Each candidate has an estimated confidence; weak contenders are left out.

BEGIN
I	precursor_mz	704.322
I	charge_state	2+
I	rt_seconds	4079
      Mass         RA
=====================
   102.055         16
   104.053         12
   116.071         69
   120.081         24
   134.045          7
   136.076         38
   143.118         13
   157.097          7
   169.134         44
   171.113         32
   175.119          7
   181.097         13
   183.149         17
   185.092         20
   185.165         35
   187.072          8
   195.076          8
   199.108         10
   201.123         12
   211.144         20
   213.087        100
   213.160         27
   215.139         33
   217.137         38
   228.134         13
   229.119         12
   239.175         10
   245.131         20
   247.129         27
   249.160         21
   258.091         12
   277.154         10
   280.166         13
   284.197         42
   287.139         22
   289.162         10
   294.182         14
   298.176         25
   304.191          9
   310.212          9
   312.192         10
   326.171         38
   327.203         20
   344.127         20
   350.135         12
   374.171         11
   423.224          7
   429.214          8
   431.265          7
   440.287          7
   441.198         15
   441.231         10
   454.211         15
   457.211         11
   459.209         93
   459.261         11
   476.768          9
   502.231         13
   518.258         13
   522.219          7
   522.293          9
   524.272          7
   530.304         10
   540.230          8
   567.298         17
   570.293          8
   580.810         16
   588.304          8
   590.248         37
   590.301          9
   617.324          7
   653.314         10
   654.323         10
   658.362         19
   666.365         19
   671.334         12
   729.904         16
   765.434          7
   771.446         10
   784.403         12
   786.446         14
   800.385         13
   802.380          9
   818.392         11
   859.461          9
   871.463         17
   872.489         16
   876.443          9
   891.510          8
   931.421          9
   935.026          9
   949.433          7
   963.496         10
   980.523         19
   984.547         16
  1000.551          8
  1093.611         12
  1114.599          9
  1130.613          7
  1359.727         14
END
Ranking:
1. ETEPTLFMPDLD (0.90)
PTMs: none
Calculated mass: 1406.6275 Da
Share of listed intensity explained: 31%
Source protein: Photosystem II CP43 reaction center protein (psbC, P09193)
Location: 449-460
Precursor neutral mass: 1406.629 Da
Order not fixed by the main ion series: E1-F7, P9-D10
Annotated peaks:
ion	m/z
b2-H2O	213.087
y4	459.209
int(PDL)	326.171
y5	590.248
y2	247.129
immonium F	120.081
int(MPD)	344.127
a1	102.055
y4-H2O	441.198
int(PTL-H2O)	294.182
b7-H2O	800.385
immonium M	104.053
y2-H2O	229.119
int(MPDL)	457.211
int(PTLF)	459.261
b7	818.392
b6-H2O	653.314
int(PTL)	312.192
int(EPTL)	441.231
b8-H2O	931.421
int(PTLFM)	590.301
b5-H2O	540.230
b8	949.433
y1	134.045
Likely also present: VINLSPC[+57.0215]PVLVVP (2+), giving y1 116.071, b2 213.160, y2 215.139, b3 327.203, b4 440.287, b7 784.403, b9 980.523, b10 1093.611

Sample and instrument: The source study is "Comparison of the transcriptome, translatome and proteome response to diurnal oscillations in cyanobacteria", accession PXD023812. The sample under study is from Synechocystis sp. PCC 6803 substr. GT-I. The study asks why oscillating transcription under day-night cycles does not translate into oscillating protein levels in cyanobacteria. Synechocystis sp. PCC 6803 was grown in a turbidostat photobioreactor under an artificial sinusoidal day-night light regime and sampled at five diurnal time points in duplicate. The runs are the shotgun proteomics layer of a transcriptome, translatome and proteome comparison. Sample details: strain: PCC 6803 substrain GT-I; material: cells; medium: BG-11; setting: turbidostat photobioreactor, artificial day-night light regime, 7% CO2. The digesting enzyme was trypsin. The mass spectrometer used was Q Exactive HF, with HCD as the fragmentation method.